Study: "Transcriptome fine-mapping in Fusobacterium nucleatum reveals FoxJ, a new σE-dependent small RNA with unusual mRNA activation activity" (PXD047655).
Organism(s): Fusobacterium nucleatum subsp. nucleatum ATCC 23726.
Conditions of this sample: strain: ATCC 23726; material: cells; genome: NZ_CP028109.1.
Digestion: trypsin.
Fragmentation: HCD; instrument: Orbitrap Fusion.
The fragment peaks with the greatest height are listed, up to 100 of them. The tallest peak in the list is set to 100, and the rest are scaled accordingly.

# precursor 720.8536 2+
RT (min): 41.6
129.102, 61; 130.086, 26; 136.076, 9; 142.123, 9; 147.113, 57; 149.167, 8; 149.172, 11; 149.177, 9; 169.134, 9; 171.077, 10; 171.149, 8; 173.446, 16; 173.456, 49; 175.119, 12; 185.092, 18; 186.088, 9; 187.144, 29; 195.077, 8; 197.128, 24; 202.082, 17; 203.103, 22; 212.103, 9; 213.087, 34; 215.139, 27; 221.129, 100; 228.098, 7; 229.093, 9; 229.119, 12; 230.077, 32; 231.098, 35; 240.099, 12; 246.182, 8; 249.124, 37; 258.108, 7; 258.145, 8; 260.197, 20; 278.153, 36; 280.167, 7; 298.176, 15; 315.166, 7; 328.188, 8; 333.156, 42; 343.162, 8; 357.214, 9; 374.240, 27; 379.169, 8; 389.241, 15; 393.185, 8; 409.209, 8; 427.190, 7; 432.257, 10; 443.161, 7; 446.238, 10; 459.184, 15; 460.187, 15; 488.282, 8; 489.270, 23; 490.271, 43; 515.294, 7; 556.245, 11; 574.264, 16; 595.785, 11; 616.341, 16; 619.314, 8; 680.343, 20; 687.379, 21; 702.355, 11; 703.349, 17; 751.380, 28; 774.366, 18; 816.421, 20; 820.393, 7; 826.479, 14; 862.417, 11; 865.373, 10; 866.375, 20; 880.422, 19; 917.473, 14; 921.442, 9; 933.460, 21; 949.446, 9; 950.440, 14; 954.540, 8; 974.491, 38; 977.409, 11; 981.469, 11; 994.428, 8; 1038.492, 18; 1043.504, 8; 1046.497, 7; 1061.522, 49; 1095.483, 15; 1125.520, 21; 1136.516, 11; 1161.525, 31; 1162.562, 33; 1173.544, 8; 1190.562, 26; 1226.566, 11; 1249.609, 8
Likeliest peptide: LTTSGTEATM[Oxidation]SAVR
Chance of being right: 90%
Chemical formula: C57H101N17O24S
Precursor mass error: +0.0 ppm
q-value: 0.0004
Protein: Glutamate-1-semialdehyde 2,1-aminomutase (hemL, Q8RFY7)
Position in protein: 114-127
Organism: Fusobacterium nucleatum
Measured neutral mass: 1439.693 Da
Order not shown by the fragments: L1-T2, S11-V13
Fragment ions:
* 175.119 = y1 +R
* 432.257 = y4 +SAV
* 680.343 = y6 +TM[Oxidation]
* 751.380 = y7 +A
* 880.422 = y8 +E
* 981.469 = y9 +T
* 1038.492 = y10 +G
* 1125.520 = y11 +S
* 1226.566 = y12 +T
* 215.139 = b2 +LT
* 862.417 = b9
* 515.294 = y5-CH4SO
* 616.341 = y6-CH4SO
* 687.379 = y7-CH4SO
* 816.421 = y8-CH4SO
* 917.473 = y9-CH4SO
* 974.491 = y10-CH4SO
* 1061.522 = y11-CH4SO
* 197.128 = b2-H2O
* 298.176 = b3-H2O
* 187.144 = a2